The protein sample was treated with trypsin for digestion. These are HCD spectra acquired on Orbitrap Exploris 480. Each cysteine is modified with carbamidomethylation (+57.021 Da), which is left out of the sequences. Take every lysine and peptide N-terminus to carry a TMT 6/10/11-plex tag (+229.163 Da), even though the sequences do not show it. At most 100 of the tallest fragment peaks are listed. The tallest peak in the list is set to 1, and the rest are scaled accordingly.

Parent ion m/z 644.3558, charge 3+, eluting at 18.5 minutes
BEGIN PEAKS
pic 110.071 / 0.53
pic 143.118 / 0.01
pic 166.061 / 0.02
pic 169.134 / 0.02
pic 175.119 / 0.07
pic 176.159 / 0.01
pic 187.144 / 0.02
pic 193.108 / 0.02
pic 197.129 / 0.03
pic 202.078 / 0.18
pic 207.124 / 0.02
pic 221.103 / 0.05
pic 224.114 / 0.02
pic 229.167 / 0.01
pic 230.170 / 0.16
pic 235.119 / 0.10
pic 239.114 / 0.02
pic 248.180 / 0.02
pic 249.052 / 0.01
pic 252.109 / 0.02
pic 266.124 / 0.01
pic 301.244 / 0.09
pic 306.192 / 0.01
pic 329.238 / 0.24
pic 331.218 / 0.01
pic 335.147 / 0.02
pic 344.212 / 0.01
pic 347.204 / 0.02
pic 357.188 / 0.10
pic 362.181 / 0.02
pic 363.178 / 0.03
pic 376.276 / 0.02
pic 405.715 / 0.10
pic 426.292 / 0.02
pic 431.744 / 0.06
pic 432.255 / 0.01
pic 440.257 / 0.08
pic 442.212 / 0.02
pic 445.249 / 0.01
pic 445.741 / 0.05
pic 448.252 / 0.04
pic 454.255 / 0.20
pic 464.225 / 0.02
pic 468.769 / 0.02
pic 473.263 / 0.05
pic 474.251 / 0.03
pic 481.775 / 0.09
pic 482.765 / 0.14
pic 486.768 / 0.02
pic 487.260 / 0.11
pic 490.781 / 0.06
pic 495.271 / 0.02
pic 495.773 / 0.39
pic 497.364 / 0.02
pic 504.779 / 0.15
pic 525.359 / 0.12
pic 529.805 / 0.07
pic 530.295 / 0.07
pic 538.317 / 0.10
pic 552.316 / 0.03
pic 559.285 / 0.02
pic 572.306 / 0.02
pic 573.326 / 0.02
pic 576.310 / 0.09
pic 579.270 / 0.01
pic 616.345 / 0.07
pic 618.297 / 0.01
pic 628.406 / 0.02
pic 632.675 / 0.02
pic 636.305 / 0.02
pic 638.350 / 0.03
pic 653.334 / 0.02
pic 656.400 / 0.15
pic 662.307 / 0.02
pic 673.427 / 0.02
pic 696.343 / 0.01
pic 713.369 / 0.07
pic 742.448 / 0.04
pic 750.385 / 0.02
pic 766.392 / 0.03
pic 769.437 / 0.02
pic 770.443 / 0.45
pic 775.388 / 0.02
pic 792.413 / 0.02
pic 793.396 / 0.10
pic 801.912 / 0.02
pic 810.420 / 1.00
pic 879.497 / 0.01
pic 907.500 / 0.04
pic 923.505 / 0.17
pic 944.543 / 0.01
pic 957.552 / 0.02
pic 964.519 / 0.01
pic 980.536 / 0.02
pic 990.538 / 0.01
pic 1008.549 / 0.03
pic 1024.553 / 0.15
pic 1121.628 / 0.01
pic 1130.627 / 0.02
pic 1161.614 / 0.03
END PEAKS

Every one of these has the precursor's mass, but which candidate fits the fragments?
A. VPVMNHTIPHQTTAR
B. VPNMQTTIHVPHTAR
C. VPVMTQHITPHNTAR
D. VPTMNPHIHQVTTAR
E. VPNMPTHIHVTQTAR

A: VPVMNHTIPHQTTAR. Matches (b and y ions) = 22 for A, 5 for B, 7 for C, 6 for D and 6 for E.

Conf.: 0.99
Fragment ions: {"810.420": "y7", "110.071": "immonium H", "770.443": "b5", "495.773": "b7-H2O²⁺", "329.238": "b1", "454.255": "b6²⁺", "923.505": "y8", "230.170": "intact tag", "656.400": "b4", "1024.553": "y9", "504.779": "b7²⁺", "525.359": "b3", "357.188": "y6²⁺", "405.715": "y7²⁺", "793.396": "y7-NH3", "235.119": "int(PH)", "301.244": "a1", "576.310": "y5", "175.119": "y1", "713.369": "y6", "445.741": "b6-NH3²⁺", "221.103": "int(HT-H2O)", "448.252": "y4", "742.448": "a5", "907.500": "b6", "197.129": "int(PV)", "638.350": "parent-H2O³⁺", "552.316": "b8-H2O²⁺", "363.178": "int(PHQ)", "1008.549": "b7", "1161.614": "y10", "239.114": "int(HT)", "442.212": "int(PVMN)", "207.124": "int(PH-CO)", "792.413": "y7-H2O", "169.134": "int(PV-CO)", "801.912": "y14²⁺", "497.364": "a3", "252.109": "int(NH)", "224.114": "int(NH-CO)", "559.285": "y5-NH3", "628.406": "a4", "464.225": "int(PHQT)", "347.204": "y3", "426.292": "b2", "572.306": "y10-H2O²⁺", "579.270": "int(PVMNH)", "445.249": "b6-H2O²⁺", "990.538": "b7-H2O", "1121.628": "b8", "266.124": "int(HQ)", "696.343": "y6-NH3"}